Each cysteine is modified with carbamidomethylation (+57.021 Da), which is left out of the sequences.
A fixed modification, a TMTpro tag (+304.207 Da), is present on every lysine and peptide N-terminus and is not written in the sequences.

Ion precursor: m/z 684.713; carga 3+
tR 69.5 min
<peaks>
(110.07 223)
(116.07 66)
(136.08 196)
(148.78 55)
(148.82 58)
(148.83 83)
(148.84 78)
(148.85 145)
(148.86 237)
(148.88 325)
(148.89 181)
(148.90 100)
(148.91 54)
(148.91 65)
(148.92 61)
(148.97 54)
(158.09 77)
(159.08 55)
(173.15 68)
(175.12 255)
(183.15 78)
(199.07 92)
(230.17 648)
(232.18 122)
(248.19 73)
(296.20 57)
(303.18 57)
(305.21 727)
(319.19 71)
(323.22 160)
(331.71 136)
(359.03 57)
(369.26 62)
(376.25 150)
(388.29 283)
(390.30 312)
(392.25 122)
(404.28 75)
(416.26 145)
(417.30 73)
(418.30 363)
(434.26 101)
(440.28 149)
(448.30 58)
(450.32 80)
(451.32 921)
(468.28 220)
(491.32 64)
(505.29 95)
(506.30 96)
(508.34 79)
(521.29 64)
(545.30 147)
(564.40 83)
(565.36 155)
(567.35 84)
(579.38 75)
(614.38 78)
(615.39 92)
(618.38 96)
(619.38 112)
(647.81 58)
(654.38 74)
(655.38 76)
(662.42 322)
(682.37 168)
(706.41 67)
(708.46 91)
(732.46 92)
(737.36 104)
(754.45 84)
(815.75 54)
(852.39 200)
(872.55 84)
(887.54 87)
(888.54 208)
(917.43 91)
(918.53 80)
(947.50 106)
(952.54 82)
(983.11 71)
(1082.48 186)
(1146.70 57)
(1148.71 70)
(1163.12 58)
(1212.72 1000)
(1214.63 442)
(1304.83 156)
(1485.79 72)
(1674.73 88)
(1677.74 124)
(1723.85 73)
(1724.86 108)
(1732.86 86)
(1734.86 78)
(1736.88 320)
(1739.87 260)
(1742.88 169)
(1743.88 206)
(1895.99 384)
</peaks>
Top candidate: YVDTYKEELQR (0.90)
Monoisotopic mass: 2051.1185 Da
Matched intensity: 16%
Bonds covered: 7 of 10
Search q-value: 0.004
Measured neutral mass: 2051.117 Da
Explained peaks:
305.21 tag ion
175.12 y1
468.28 b1
136.08 imm Y
682.37 b3
440.28 a1
545.30 y4
416.26 y3
567.35 b2
158.09 y1-NH3
654.38 a3
1485.79 y9
303.18 y2

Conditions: Biological source: Mus musculus. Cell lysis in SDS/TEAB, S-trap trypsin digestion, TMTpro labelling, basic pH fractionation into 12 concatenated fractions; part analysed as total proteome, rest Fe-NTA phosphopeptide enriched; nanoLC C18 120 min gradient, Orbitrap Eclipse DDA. The protease used was trypsin.